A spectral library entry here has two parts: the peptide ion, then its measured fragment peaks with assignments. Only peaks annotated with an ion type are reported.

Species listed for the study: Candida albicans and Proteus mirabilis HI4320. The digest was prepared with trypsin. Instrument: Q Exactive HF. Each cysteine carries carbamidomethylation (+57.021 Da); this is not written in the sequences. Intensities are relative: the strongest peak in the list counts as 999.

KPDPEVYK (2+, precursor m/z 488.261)
129.102	999	y1-H2O
130.086	307	y1-NH3
136.076	347	imm. Y
147.113	445	y1
310.175	180	y2
323.171	98	b3-H2O
409.241	105	y3
635.343	341	y5
847.415	137	y7
Conf.: 99%